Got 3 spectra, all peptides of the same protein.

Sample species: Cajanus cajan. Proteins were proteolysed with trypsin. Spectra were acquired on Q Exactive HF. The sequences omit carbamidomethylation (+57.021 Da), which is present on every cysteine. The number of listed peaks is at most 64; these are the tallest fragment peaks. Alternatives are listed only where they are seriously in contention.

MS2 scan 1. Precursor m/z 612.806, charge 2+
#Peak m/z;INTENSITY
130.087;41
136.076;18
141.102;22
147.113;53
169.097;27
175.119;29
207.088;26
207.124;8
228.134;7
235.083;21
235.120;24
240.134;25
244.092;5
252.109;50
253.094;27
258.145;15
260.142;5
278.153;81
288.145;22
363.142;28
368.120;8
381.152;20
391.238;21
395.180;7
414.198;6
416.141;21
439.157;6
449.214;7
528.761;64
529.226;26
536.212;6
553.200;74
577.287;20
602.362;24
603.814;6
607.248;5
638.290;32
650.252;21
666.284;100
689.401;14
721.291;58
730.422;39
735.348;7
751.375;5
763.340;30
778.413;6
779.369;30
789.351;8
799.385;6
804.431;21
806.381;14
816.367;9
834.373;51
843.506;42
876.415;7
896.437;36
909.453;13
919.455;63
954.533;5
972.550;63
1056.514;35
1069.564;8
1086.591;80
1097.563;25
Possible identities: {"APHDDANIIMK": "99%"}
Matched peaks: 147.113 y_1; 278.153 y_2; 391.238 y_3; 689.401 y_6; 804.431 y_7; 919.455 y_8; 1056.514 y_9; 528.761 y_9^2; 577.287 y_10^2; 169.097 b_2; 536.212 b_5; 607.248 b_6; 721.291 b_7; 834.373 b_8; 130.087 y_1-17; 260.142 y_2-18; 288.145 b_3-18; 816.367 b_8-18; 141.102 a_2; 806.381 a_8; 368.120 int HDD; 414.198 int DANI; 416.141 int DDAN; 439.157 int HDDA; 650.252 int PHDDAN
Likely interfering peptide: HNEIQTVNIR (2+), giving 175.119 y_1; 252.109 b_2; 381.152 b_3; 602.362 y_5; 730.422 y_6; 843.506 y_7; 972.550 y_8; 1086.591 y_9

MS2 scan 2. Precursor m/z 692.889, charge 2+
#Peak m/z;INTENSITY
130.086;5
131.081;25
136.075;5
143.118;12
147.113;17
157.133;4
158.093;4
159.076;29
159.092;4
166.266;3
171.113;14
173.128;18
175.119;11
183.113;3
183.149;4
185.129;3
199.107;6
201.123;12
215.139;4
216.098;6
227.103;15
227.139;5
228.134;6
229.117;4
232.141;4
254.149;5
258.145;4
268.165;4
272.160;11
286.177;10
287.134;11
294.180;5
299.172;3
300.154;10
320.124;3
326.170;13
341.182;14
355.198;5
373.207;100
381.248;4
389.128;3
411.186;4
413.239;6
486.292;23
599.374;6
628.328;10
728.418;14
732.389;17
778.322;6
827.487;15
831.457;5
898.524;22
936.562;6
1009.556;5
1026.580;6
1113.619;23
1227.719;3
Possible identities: {"SALSQAVELLPEK": "99%"}
Matched peaks: 147.113 y_1; 373.207 y_3; 486.292 y_4; 599.374 y_5; 728.418 y_6; 827.487 y_7; 898.524 y_8; 1026.580 y_9; 1113.619 y_10; 159.076 b_2; 272.160 b_3; 130.086 y_1-17; 258.145 y_2-18; 355.198 y_3-18; 1009.556 y_9-17; 254.149 b_3-18; 341.182 b_4-18; 131.081 a_2; 143.118 int AV-28; 157.133 int AL-28; 171.113 int AV; 173.128 int LS-28; 183.113 int LS-18; 185.129 int AL; 199.107 int PE-28; 201.123 int LS; 216.098 int SQ; 227.103 int PE; 229.117 int VE; 287.134 int SQA; 299.172 int QAV; 300.154 int AVE; 413.239 int AVEL

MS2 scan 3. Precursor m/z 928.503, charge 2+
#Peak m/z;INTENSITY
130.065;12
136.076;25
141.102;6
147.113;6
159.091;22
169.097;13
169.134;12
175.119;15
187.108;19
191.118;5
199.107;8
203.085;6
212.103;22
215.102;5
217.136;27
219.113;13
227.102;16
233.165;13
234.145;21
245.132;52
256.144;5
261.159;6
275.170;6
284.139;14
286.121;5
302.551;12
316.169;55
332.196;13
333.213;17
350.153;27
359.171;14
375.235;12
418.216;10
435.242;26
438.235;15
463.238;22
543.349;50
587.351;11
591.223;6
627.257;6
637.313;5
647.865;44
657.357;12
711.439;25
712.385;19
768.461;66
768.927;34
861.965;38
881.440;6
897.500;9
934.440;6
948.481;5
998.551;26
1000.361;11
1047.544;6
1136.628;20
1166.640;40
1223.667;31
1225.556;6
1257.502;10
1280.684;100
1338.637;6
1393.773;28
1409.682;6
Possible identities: {"IMAFIGGPATEGPAPIVSK": "99%"}
Matched peaks: 147.113 y_1; 234.145 y_2; 333.213 y_3; 543.349 y_5; 711.439 y_7; 768.461 y_8; 897.500 y_9; 998.551 y_10; 1166.640 y_12; 1223.667 y_13; 1280.684 y_14; 1393.773 y_15; 245.132 b_2; 316.169 b_3; 463.238 b_4; 217.136 a_2; 435.242 a_4; 141.102 int PA-28; 169.097 int PA; 187.108 int VS; 191.118 int AF-28; 203.085 int MA; 212.103 int GGP; 219.113 int AF; 233.165 int FI-28; 261.159 int FI; 332.196 int AFI; 350.153 int MAF

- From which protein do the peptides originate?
  Protein transport protein SEC23 (KK1_020873, A0A151UBG7).

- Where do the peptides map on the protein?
  SALSQAVELLPEK (145-157), IMAFIGGPATEGPAPIVSK (286-304), APHDDANIIMK (689-699).

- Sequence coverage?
  Sequence coverage is 6% (43 of 769 residues).